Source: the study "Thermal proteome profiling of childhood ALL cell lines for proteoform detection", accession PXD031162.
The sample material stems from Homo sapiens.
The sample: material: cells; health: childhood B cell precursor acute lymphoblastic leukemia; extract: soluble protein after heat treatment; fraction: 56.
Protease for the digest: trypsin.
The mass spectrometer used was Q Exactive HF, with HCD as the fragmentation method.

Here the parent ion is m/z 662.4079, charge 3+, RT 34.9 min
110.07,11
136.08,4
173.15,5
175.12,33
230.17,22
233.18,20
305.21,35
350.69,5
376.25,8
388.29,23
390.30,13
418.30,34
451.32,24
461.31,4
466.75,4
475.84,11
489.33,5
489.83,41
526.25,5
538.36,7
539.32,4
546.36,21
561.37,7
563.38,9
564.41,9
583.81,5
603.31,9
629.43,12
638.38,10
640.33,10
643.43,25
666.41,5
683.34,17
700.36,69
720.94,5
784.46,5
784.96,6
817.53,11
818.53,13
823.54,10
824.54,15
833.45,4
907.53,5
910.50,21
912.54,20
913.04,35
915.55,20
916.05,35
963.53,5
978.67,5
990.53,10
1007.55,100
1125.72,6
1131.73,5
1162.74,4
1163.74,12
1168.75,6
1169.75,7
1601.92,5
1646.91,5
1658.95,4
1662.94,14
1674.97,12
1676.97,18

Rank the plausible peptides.
[TMTpro]-IQK[TMTpro]PPLPPTTER
Confidence: 0.99

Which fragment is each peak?
y1+ = 175.12, whole tag = 305.21, y6++ = 350.69, a1+ = 390.30, b1+ = 418.30, b3++ = 489.83, internal-PPTTE = 526.25, b4++ = 538.36, b2+ = 546.36, internal-QK[TMTpro] = 561.37, y5+ = 603.31, b6++ = 643.43, y6-NH3+ = 683.34, y6+ = 700.36, y11++ = 784.46, y11++ iso1 = 784.96, y8+ = 910.50, b3+ = 978.67, y9-NH3+ = 990.53, y9+ = 1007.55

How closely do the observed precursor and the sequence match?
Using the theoretical m/z of 662.4062, one obtains an error of +2.6 ppm.

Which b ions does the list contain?
b1, b2, b3, b4 and b6.